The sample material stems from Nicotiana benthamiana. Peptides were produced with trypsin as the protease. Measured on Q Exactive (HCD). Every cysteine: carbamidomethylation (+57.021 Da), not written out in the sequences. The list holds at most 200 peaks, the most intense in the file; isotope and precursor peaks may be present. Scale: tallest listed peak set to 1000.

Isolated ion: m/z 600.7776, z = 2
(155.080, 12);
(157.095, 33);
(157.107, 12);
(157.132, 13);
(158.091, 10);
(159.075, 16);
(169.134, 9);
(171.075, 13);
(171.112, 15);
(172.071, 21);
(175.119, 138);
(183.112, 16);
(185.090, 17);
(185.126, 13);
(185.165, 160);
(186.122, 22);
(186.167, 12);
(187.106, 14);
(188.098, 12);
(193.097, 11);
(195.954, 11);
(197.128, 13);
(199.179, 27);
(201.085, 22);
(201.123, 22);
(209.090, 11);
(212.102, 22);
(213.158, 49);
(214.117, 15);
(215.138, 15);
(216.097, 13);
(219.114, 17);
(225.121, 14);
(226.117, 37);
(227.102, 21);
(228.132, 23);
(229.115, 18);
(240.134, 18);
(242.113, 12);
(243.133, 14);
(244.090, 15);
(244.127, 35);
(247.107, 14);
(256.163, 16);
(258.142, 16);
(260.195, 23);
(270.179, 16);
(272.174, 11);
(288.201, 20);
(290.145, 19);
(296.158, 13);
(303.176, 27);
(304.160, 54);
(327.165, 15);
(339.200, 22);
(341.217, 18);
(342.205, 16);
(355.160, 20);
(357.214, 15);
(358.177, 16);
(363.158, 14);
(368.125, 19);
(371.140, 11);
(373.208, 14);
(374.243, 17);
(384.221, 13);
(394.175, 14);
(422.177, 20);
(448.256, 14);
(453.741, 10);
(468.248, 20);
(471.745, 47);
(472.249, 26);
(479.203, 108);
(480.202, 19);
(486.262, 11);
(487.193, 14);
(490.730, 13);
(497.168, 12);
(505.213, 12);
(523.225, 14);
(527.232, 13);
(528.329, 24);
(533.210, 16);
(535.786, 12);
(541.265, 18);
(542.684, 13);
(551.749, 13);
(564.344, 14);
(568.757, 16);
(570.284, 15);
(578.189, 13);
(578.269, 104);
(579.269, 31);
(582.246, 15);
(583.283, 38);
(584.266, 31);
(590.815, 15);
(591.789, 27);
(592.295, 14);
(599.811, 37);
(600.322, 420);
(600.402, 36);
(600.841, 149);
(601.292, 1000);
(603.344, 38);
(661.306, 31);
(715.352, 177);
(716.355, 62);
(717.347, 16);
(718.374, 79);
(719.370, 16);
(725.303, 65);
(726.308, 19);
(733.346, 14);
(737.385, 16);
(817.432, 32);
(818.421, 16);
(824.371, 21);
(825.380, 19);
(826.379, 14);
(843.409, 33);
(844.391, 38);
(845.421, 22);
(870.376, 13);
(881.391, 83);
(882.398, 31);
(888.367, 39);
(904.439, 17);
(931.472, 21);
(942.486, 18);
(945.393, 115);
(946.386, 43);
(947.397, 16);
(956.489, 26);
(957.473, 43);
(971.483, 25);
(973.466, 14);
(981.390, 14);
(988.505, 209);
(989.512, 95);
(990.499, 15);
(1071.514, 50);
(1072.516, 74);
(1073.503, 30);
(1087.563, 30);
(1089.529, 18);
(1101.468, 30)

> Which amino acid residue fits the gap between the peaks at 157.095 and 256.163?
The gap amounts to 99.068; the matching residue is valine (V) at residue mass 99.068.

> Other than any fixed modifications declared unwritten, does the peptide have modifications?
Yes. The peptide carries the following: oxidation on M6.

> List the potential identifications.
VGVGYM[+15.9949]VGSCR
Reliability: secure
Other contenders: none

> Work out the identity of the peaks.
157.10 (b2+), 157.11 (y1-H2O+), 158.09 (y1-NH3+), 175.12 (y1+), 214.12 (internal GVG), 226.12 (internal VGS-H2O), 244.13 (internal VGS), 256.16 (b3+), 363.16 (y6++), 368.13 (internal GYM[+15.9949]), 422.18 (y3+), 479.20 (y4+), 480.20 (y4+ isotope), 578.27 (y5+), 579.27 (y5+ isotope), 661.31 (y6-CH4SO+), 725.30 (y6+), 726.31 (y6+ isotope), 824.37 (y7-CH4SO+), 825.38 (y7-CH4SO+ isotope), 826.38 (y7-CH4SO+ 2nd isotope), 881.39 (y8-CH4SO+), 882.40 (y8-CH4SO+ isotope), 888.37 (y7+), 945.39 (y8+), 1101.47 (y10+)
Probably mixed in: IVGNVDTNQLK (2+), giving 213.16 (b2+), 260.20 (y2+), 270.18 (b3+), 384.22 (b4+), 603.34 (y5+), 718.37 (y6+), 817.43 (y7+), 988.51 (y9+), 1087.56 (y10+)